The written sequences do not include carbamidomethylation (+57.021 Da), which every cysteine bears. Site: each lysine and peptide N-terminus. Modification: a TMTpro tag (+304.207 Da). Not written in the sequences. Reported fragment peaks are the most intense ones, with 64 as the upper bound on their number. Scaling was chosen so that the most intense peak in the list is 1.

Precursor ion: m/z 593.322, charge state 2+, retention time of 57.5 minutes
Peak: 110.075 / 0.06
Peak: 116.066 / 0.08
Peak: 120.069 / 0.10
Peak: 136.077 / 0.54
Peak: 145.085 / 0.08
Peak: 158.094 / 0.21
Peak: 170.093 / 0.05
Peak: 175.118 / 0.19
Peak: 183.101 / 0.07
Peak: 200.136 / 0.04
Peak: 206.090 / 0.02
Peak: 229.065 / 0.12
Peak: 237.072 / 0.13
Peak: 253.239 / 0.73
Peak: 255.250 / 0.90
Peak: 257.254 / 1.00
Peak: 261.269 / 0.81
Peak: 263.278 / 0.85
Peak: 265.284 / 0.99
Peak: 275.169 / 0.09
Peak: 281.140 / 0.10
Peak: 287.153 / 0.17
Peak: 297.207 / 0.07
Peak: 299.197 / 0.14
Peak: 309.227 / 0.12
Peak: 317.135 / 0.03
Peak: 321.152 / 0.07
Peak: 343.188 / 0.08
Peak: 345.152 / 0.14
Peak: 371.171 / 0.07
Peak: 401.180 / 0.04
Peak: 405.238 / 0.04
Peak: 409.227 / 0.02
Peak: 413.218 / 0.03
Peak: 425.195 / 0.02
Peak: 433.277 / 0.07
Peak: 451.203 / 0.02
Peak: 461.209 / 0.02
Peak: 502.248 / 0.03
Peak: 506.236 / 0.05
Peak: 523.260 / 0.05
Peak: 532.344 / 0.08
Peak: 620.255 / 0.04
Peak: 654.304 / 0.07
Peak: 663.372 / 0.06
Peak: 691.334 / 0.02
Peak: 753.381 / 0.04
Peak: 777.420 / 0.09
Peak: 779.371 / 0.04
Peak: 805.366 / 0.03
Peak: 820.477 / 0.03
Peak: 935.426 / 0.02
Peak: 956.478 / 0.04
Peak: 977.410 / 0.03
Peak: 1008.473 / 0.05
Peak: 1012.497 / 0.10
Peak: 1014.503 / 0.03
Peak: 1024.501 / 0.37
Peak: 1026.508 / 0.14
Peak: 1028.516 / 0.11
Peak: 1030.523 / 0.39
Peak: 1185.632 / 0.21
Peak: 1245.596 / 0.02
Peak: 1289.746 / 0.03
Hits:
- QVMNAYR: fairly high, 90%
Chemical formula: C45[13C]7H85N13[15N]2O14S
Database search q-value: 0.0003
Order taken from the database: A5-Y6
Labelled peaks:
136.077 immonium Y
158.094 y1-NH3
175.118 y1
321.152 y2-NH3
409.227 y3
433.277 b1
506.236 y4-NH3
523.260 y4
532.344 b2
654.304 y5
663.372 b3
753.381 y6
777.420 b4
1185.632 p

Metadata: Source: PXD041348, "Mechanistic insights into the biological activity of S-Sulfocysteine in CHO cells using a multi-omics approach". The origin of the sample is Cricetulus griseus. Recorded for this sample: run type: fraction series; strain: CHO-K1 GS; material: cells; extract: tryptic peptides, high pH reversed-phase fraction; fraction: fraction 2. Proteins were proteolysed with trypsin. Instrument of acquisition: timsTOF Pro.